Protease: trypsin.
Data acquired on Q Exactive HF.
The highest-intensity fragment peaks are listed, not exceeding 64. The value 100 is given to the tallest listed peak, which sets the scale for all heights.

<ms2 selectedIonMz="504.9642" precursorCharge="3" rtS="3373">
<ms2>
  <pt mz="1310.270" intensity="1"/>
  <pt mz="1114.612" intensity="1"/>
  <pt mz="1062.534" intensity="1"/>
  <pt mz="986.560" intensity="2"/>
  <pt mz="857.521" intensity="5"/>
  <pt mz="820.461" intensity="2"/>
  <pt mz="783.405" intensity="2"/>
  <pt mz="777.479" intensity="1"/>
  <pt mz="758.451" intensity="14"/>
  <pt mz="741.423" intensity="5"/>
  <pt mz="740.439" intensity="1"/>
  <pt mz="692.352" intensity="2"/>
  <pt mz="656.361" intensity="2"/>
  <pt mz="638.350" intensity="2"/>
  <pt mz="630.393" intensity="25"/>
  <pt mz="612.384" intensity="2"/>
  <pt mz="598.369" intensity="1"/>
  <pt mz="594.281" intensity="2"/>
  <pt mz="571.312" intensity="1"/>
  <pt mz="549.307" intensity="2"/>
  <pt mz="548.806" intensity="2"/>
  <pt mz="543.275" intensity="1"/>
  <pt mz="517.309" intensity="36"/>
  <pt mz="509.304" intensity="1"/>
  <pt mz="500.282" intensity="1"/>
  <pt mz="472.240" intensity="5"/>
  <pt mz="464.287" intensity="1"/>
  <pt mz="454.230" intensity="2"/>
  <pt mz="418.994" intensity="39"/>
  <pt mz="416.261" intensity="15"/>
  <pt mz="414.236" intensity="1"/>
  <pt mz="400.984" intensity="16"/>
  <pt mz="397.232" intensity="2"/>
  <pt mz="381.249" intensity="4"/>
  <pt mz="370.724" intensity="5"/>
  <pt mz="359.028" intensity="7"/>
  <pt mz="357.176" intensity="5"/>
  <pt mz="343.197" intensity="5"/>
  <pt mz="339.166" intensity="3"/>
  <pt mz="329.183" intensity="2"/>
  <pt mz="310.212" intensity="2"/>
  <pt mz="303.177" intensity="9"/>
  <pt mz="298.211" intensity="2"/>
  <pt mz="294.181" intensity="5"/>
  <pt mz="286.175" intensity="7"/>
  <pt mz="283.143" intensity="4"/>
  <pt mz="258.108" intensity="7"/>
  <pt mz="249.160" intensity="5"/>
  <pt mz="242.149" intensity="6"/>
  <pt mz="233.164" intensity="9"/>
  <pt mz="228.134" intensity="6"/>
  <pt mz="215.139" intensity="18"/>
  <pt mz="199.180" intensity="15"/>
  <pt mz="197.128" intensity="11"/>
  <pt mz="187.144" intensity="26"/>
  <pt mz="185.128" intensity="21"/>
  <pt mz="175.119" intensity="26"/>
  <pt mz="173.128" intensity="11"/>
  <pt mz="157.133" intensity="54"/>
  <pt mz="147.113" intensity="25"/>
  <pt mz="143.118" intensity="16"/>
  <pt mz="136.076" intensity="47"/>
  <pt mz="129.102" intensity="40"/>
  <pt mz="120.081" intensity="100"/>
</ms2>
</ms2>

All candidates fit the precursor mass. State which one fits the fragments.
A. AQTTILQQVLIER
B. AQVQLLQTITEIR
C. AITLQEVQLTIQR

C
Ion matches (b and y): 1 for A, 1 for B and 12 for C.

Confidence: near certain, 99%
Assigned peaks: 157.133 -> a2, 175.119 -> y1, 185.128 -> b2, 286.175 -> b3, 303.177 -> y2, 339.166 -> int. QEV-18, 343.197 -> int. TLQ, 357.176 -> int. QEV, 370.724 -> y6-18(2+), 381.249 -> b4-18, 416.261 -> y3, 472.240 -> int. TLQE, 500.282 -> y4-17, 509.304 -> b5-18, 517.309 -> y4, 548.806 -> y9-18(2+), 612.384 -> y5-18, 630.393 -> y5, 638.350 -> b6-18, 656.361 -> b6, 740.439 -> y6-18, 741.423 -> y6-17, 758.451 -> y6, 857.521 -> y7, 986.560 -> y8, 1114.612 -> y9